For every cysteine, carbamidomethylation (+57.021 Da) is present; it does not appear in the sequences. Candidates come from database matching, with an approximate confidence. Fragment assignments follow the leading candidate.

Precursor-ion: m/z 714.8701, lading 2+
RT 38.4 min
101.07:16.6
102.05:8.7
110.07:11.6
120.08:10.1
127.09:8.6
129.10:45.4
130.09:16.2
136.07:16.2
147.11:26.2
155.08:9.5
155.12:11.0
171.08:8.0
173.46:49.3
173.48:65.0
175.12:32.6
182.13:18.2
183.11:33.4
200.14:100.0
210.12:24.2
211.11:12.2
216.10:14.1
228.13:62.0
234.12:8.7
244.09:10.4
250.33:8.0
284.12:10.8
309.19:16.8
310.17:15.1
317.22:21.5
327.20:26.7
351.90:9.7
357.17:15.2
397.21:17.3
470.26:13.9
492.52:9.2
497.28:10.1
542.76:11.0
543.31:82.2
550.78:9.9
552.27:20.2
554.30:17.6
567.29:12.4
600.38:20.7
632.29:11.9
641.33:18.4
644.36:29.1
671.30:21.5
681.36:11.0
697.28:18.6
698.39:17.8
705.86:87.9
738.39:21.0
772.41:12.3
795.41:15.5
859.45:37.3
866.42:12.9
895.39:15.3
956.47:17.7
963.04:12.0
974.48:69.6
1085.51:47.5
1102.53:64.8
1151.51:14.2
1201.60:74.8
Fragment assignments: 147.11 -> y1 +K, 317.22 -> y3 +GL, 543.31 -> y5 +PE, 644.36 -> y6 +T, 772.41 -> y7 +Q, 859.45 -> y8 +S, 974.48 -> y9 +D, 1102.53 -> y10 +Q, 1201.60 -> y11 +V, 228.13 -> b2 +QV, 327.20 -> b3 +V, 129.10 -> y1-H2O, 130.09 -> y1-NH3, 956.47 -> y9-H2O, 1085.51 -> y10-NH3, 210.12 -> b2-H2O, 211.11 -> b2-NH3, 309.19 -> b3-H2O, 310.17 -> b3-NH3, 552.27 -> b5-H2O, 1151.51 -> b11-H2O, 101.07 -> a1, 200.14 -> a2, 705.86 -> p-H2O++, 216.10 -> internal SQ, 244.09 -> internal QD, 284.12 -> internal PEG, 397.21 -> internal PEGL, 102.05 -> imm(E)
Top hit: QVVQDSQTPEGLK (prob. 99%)
Formula: C60H101N17O23 | Monoisotopic mass: 1427.7256 Da | Precursor error: +0.0 ppm | Explained intensity: 63% | Stretches of unproven order: Q1-V2, P9-E10, G11-L12

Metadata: The sample was sourced from Labeo rohita. Sample details: material: intestine tissue; treatment: vehicle (PBS injection); time: 48 hours post infection. The proteins underwent trypsin digestion. Recorded with HCD fragmentation (instrument: Orbitrap Fusion).